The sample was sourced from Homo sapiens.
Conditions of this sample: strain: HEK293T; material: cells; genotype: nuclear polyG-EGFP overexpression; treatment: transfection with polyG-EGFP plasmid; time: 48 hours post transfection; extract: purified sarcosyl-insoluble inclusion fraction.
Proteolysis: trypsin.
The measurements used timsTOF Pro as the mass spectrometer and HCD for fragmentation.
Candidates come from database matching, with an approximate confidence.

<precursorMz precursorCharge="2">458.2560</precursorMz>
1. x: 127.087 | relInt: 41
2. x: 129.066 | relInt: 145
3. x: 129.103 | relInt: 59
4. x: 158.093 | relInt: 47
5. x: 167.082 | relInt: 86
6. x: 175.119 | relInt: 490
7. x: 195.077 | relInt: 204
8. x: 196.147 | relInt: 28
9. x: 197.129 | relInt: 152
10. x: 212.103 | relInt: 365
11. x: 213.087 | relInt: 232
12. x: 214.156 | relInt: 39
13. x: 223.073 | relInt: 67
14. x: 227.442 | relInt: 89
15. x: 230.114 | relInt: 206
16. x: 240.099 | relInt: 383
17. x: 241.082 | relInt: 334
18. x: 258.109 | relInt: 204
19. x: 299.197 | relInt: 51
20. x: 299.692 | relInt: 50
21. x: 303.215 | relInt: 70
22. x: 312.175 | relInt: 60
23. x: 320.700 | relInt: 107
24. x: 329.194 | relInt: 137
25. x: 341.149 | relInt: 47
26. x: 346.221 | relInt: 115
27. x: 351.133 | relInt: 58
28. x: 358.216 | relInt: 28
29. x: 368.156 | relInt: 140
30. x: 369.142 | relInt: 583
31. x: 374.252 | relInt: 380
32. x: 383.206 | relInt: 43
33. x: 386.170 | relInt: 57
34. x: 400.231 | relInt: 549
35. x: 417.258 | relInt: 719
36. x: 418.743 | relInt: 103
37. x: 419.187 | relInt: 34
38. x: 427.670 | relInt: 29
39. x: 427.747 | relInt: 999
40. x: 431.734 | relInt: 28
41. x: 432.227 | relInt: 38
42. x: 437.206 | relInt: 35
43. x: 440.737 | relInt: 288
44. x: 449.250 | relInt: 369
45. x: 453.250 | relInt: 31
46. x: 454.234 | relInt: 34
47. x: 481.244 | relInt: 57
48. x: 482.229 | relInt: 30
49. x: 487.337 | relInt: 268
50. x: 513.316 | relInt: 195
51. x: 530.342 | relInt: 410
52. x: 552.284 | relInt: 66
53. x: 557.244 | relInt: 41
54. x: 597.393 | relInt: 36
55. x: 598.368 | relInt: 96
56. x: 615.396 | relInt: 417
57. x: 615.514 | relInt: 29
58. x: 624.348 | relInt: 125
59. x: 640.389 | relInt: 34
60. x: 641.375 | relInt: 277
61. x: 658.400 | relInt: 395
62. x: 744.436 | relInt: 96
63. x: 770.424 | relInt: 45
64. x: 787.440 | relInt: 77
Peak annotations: {"175.119": "y1 +R", "346.221": "y2 +K(+43.01)", "417.258": "y3 +A", "530.342": "y4 +I", "658.400": "y5 +Q", "787.440": "y6 +E", "258.109": "b2 +QE", "386.170": "b3 +Q", "158.093": "y1-NH3", "329.194": "y2-NH3", "400.231": "y3-NH3", "513.316": "y4-NH3", "641.375": "y5-NH3", "240.099": "b2-H2O", "241.082": "b2-NH3", "368.156": "b3-H2O", "369.142": "b3-NH3", "481.244": "b4-H2O", "482.229": "b4-NH3", "552.284": "b5-H2O", "230.114": "a2", "449.250": "parent-H2O++"}
Candidates:
  QEQIAK(+43.01)R	90%
PTMs: carbamylation on K6
Molecular formula: C37H66N14O13
Theoretical neutral mass: 914.4934 Da
Precursor mass error: +4.4 ppm
Explained intensity: 53%
Cleavages seen: 6 of 6
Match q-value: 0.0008
Protein match: Small ribosomal subunit protein eS6 (RPS6, P62753)
Protein positions: 225-231
Protein's organism: Homo sapiens